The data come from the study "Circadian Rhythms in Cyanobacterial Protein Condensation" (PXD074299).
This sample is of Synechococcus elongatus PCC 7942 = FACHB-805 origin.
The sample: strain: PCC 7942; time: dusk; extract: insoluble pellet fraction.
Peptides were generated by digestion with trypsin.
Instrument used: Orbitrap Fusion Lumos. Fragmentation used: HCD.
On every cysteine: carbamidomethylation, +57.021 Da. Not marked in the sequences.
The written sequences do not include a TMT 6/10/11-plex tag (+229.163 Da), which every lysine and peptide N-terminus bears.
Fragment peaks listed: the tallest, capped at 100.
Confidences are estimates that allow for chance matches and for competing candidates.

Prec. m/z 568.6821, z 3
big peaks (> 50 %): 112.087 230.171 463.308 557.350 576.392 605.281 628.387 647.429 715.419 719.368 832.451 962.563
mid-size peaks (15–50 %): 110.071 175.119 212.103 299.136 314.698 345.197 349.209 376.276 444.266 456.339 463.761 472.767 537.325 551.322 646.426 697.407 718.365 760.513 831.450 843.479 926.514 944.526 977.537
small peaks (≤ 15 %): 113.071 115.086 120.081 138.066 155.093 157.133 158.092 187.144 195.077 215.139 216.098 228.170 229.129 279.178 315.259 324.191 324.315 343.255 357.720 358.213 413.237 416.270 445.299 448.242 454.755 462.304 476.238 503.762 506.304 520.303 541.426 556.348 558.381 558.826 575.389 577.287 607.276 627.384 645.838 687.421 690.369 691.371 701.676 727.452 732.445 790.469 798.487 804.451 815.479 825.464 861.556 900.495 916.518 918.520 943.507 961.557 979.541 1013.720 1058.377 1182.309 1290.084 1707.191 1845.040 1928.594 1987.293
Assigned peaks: 230.171 [tag ion] | 345.197 [b1] | 376.276 [y1] | 416.270 [a2] | 444.266 [b2] | 445.299 [y2-H2O] | 463.308 [y2] | 557.350 [b3] | 558.381 [y3-H2O] | 576.392 [y3] | 628.387 [b4] | 647.429 [y4] | 687.421 [a5] | 697.407 [b5-H2O] | 715.419 [b5] | 760.513 [y5] | 815.479 [a6] | 825.464 [b6-H2O] | 843.479 [b6] | 861.556 [y6] | 916.518 [a7] | 926.514 [b7-H2O] | 944.526 [b7]
Interpretation: DVLASQTLALSK
Estimated confidence: 0.99
Runners-up: -
Mods: only the fixed ones; Error: +0.6 ppm; Share of listed intensity explained: 44%; Bond coverage: 11 of 11; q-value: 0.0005; Protein's organism: Synechococcus elongatus; Precursor neutral mass: 1703.024 Da; Residues the ladder does not order: none